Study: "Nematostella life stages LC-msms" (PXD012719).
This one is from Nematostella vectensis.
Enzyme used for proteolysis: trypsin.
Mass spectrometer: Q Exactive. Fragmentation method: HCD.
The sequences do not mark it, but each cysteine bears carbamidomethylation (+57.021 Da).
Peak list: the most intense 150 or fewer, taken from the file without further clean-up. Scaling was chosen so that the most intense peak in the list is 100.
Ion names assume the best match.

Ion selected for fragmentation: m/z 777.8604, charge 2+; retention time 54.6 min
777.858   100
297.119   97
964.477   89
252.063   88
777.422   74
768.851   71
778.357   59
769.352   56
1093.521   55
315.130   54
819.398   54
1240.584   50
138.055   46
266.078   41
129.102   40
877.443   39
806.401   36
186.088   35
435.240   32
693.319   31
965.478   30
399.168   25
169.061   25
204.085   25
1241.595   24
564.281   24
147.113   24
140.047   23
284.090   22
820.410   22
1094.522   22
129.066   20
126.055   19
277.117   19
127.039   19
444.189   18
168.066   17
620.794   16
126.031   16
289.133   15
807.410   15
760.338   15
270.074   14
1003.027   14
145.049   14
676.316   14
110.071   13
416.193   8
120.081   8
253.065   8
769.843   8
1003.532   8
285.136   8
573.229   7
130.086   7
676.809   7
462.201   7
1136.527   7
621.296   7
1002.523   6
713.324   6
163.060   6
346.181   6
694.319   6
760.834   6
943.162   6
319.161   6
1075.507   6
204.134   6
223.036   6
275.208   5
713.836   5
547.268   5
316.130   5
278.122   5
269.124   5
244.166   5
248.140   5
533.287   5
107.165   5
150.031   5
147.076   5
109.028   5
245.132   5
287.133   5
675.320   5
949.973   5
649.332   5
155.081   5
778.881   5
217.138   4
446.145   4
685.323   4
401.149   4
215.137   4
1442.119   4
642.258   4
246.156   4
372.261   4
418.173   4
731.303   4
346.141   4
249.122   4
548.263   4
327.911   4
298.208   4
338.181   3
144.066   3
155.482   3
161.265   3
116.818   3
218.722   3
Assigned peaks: 147.113 = y1 | 275.208 = y2 | 435.240 = y3 | 564.281 = y4 | 693.319 = y5 | 806.401 = y6 | 877.443 = y7 | 964.477 = y8 | 1093.521 = y9 | 547.268 = y9++ | 1240.584 = y10 | 620.794 = y10++ | 315.130 = b3 | 462.201 = b4 | 129.102 = y1-H2O | 130.086 = y1-NH3 | 675.320 = y5-H2O | 1075.507 = y9-H2O | 676.316 = y11-NH3++ | 169.061 = b2-H2O | 297.119 = b3-H2O | 444.189 = b4-H2O | 573.229 = b5-H2O | 731.303 = b7-H2O | 287.133 = a3 | 768.851 = precursor-H2O++ | 777.858 = precursor++ | 186.088 = int GQ | 249.122 = int FE-CO | 277.117 = int FE | 289.133 = int CK | 418.173 = int ECK | 120.081 = imm F | 278.122 = int FE isotope | 316.130 = b3 isotope | 621.296 = y10++ isotope | 694.319 = y5 isotope | 769.352 = precursor-H2O++ isotope | 778.357 = precursor++ isotope | 807.410 = y6 isotope | 965.478 = y8 isotope | 1094.522 = y9 isotope | 1241.595 = y10 isotope
Peptide matches: {"EGQFESALEECKK": "99%"}
PTMs: only the fixed ones
Elemental formula: C65H103N17O25S
Monoisotopic mass: 1553.7032 Da
Share of listed intensity explained: 59%
Cleavages seen: 10 of 12
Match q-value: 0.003
Species: Nematostella vectensis
Specificity: one end was not made by the enzyme